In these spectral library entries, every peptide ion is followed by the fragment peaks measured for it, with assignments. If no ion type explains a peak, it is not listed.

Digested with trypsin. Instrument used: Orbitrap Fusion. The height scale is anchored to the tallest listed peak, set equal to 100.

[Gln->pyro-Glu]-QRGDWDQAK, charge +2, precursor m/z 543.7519
940.389 [36.4] <b8>
912.394 [17.5] <a8>
869.352 [50.0] <b7>
841.357 [3.1] <a7>
819.361 [9.2] <y7>
762.340 [2.4] <y6>
741.295 [100.0] <b6>
647.315 [19.3] <y5>
626.268 [12.9] <b5>
535.244 [20.5] <p-NH3^2>
534.748 [8.3] <p-H2O^2>
470.701 [3.7] <b8^2>
461.235 [7.5] <y4>
444.212 [2.9] <y4-NH3>
440.189 [42.6] <b4>
435.183 [4.8] <b7^2>
423.163 [2.7] <b4-NH3>
371.152 [10.8] <b6^2>
346.208 [26.6] <y3>
329.182 [24.9] <y3-NH3>
328.198 [17.1] <y3-H2O>
313.638 [2.3] <b5^2>
268.140 [9.4] <b2>
251.114 [2.3] <b2-NH3>
244.092 [3.4] <int. DQ>
240.145 [2.4] <a2>
218.149 [30.9] <y2>
200.139 [5.3] <y2-H2O>
147.112 [41.1] <y1>
130.086 [18.4] <y1-NH3>
129.102 [34.4] <y1-H2O>
Assignment confidence: 0.99

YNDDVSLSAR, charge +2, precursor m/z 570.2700
976.466 [21.7] <y9>
959.434 [4.9] <y9-NH3>
862.423 [74.0] <y8>
747.398 [28.7] <y7>
632.372 [33.3] <y6>
533.303 [74.5] <y5>
508.166 [9.6] <b4>
491.140 [18.1] <b4-NH3>
446.271 [12.0] <y4>
393.141 [8.1] <b3>
345.102 [6.8] <int. NDD>
333.187 [16.9] <y3>
278.113 [26.4] <b2>
261.087 [10.8] <b2-NH3>
250.120 [6.2] <a2>
246.156 [6.0] <y2>
230.077 [7.7] <int. ND>
201.123 [20.5] <int. SL>
175.118 [8.7] <y1>
173.128 [100.0] <int. SL-CO>
136.075 [86.4] <immonium Y>
129.112 [4.7] <immonium R>
Assignment confidence: 0.99